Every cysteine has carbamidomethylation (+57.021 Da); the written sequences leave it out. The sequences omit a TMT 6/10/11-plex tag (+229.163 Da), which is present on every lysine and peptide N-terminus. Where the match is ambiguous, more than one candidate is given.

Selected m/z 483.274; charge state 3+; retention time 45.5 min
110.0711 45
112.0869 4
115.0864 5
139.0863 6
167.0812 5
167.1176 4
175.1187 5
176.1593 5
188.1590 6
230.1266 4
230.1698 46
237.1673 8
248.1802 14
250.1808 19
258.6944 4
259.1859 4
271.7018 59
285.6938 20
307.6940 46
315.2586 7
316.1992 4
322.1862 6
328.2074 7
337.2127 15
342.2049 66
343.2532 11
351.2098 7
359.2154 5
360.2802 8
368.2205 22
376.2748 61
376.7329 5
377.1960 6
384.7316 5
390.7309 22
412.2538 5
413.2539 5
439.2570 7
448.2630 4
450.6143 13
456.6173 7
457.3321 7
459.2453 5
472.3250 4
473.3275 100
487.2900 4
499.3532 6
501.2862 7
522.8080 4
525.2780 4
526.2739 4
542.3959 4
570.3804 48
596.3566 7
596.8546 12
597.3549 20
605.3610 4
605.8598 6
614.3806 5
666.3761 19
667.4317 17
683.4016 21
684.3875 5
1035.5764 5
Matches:
* LRDS[Phospho]PPPK: 99%
Elemental formula: C56[13C]8H109N14[15N]2O19P
Matched intensity: 59%
Backbone bonds with an ion: 7 of 7
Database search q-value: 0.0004
Order not shown by the fragments: none
Assignments: 473.3275 [y2]; 342.2049 [b4-H3PO4++]; 376.2748 [y1]; 570.3804 [y3]; 307.6940 [b3++]; 230.1698 [tag ion]; 390.7309 [b5-H3PO4++]; 683.4016 [b4-H3PO4]; 285.6938 [y3++]; 597.3549 [b3-NH3]; 250.1808 [b2++]; 667.4317 [y4]; 450.6143 [parent-H3PO4+++]; 343.2532 [b1]; 237.1673 [y2++]; 439.2570 [b6-H3PO4++]; 315.2586 [a1]; 499.3532 [b2]; 614.3806 [b3]; 112.0869 [immonium R-NH3]

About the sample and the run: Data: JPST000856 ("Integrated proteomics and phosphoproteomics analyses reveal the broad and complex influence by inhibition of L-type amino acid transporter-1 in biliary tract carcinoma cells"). The sample analysed here came from Homo sapiens. Conditions of this sample: strain: KKU-213; material: biliary tract cancer cells; extract: IMAC phosphopeptide enrichment. Digest: trypsin. Source instrument: Q Exactive.